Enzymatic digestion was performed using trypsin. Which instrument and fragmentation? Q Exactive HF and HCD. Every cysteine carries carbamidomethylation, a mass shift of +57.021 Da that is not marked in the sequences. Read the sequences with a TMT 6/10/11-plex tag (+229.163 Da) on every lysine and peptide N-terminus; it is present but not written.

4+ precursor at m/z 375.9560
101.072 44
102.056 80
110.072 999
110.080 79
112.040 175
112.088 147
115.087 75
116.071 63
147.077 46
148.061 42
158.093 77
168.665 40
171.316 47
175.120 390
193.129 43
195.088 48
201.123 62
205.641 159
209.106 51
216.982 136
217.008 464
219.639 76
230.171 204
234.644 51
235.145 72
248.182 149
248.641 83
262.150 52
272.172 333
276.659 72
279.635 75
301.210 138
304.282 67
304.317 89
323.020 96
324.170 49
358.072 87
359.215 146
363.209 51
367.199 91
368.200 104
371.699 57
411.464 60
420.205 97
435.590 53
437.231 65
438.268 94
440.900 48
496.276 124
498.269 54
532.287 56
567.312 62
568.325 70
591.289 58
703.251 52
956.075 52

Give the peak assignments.
y1 +R at 175.12, y2 +P at 272.17, y4 +PE at 498.27, y6^2+ +AR at 363.21, b1 +A at 301.21, b2 +H at 438.27, b2^2+ at 219.64, b3^2+ +N at 276.66, y1-17 at 158.09, p-17^4+ at 371.70, imm E at 102.06, imm H at 110.07, imm R-17 at 112.09, whole tag at 230.17

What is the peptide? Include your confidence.
AHNSHARPEPR
How sure: very strong
Could also be: n/a

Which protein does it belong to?
Ubiquitin carboxyl-terminal hydrolase BAP1 (Bap1, D3ZHS6), residues 140 to 150.

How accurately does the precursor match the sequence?
The theoretical value, m/z 375.9550, yields a relative error of +2.7 ppm.